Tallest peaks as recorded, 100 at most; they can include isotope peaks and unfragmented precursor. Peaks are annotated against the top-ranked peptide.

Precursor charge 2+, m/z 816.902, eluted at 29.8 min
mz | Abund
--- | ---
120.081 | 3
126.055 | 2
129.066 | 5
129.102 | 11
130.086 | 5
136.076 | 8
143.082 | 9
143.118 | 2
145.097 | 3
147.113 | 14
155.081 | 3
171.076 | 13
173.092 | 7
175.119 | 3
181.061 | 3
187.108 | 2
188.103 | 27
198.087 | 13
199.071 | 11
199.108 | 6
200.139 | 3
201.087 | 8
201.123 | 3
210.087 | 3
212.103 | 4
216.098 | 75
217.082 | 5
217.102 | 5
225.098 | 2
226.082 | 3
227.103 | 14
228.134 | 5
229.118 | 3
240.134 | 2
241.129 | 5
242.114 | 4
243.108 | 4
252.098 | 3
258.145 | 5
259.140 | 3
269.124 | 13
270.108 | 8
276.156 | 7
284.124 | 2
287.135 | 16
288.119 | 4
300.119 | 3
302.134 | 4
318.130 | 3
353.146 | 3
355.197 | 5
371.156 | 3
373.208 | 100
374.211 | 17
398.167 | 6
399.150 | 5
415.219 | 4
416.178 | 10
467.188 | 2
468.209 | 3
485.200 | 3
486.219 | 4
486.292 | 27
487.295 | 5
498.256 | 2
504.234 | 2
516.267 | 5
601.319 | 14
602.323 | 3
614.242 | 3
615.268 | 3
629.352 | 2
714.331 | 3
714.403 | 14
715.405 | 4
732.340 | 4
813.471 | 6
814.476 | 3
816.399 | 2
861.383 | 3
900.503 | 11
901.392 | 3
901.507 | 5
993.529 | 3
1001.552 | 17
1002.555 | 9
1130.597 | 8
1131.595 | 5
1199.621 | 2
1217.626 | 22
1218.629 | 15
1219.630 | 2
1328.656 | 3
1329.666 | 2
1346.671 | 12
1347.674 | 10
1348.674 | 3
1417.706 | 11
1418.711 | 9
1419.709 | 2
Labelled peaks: 129.102 y(1)-H2O, 130.086 y(1)-NH3, 145.097 internal-TA-CO, 147.113 y(1), 155.081 internal-TA-H2O, 173.092 internal-TA, 187.108 internal-SV, 188.103 a(2), 198.087 b(2)-H2O, 199.071 b(2)-NH3, 199.108 internal-PE-CO, 201.087 internal-AE, 201.123 internal-LD-CO, 216.098 b(2), 217.082 internal-ES, 217.102 b(2) isotope, 227.103 internal-PE, 229.118 internal-LD, 258.145 y(2)-H2O, 259.140 a(3), 269.124 b(3)-H2O, 270.108 b(3)-NH3, 276.156 y(2), 284.124 internal-TAE-H2O, 287.135 b(3), 288.119 internal-AES, 300.119 internal-SET-H2O, 302.134 internal-TAE, 318.130 internal-SET, 355.197 y(3)-H2O, 373.208 y(3), 374.211 y(3) isotope, 398.167 b(4)-H2O, 399.150 b(4)-NH3, 415.219 internal-SVLD, 416.178 b(4), 485.200 b(5)-H2O, 486.292 y(4), 487.295 y(4) isotope, 601.319 y(5), 602.323 y(5) isotope, 614.242 b(6)-H2O, 714.403 y(6), 715.405 y(6) isotope, 813.471 y(7), 814.476 y(7) isotope, 900.503 y(8), 901.392 b(9)-H2O, 901.507 y(8) isotope, 1001.552 y(9), 1002.555 y(9) isotope, 1130.597 y(10), 1131.595 y(10) isotope, 1199.621 y(11)-H2O, 1217.626 y(11), 1218.629 y(11) isotope, 1219.630 y(11) 2nd isotope, 1328.656 y(12)-H2O, 1329.666 y(12)-H2O isotope, 1346.671 y(12), 1347.674 y(12) isotope, 1348.674 y(12) 2nd isotope, 1417.706 y(13), 1418.711 y(13) isotope, 1419.709 y(13) 2nd isotope
Putative IDs:
* NTAESETSVLDIPEK, 99%
Chemical formula: C68H113N17O29 | Monoisotopic mass: 1631.7890 Da | Bonds covered: 13 of 14 | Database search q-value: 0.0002 | From protein: Ion-translocating oxidoreductase complex subunit C (rnfC, L7VRW4) | Residues: 18-32 | Organism: Thermoclostridium stercorarium | Precursor neutral mass: 1631.789 Da

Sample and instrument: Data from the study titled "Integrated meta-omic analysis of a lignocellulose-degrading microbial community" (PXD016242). The sample: organism: SEM1b microbial consortium (Ruminiclostridium thermocellum, Coprothermobacter proteolyticus, Methanothermobacter thermautotrophicus and others); material: cells from culture; medium: spruce cellulose medium; time: 23 h. The proteins had been digested by trypsin. Measured on Q Exactive (HCD).